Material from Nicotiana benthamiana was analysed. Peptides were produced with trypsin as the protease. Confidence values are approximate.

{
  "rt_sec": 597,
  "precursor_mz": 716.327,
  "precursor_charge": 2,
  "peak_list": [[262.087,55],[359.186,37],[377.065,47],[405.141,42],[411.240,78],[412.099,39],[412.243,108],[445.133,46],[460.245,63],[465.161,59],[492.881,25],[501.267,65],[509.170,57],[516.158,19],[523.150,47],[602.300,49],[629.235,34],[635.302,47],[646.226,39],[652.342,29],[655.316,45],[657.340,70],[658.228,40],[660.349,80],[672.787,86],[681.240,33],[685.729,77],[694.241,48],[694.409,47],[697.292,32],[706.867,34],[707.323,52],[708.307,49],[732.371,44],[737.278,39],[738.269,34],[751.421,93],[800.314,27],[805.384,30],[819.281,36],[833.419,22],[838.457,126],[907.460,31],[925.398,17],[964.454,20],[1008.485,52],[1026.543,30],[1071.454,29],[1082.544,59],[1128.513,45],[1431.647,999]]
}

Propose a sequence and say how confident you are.
ADYDESGPSVVHR (99%)

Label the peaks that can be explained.
411.240 is y3 | 465.161 is b4 | 681.240 is b6 | 694.409 is y6 | 707.323 is parent-18^2 | 738.269 is b7 | 751.421 is y7 | 838.457 is y8 | 1082.544 is y10

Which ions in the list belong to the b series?
b4, b6 and b7.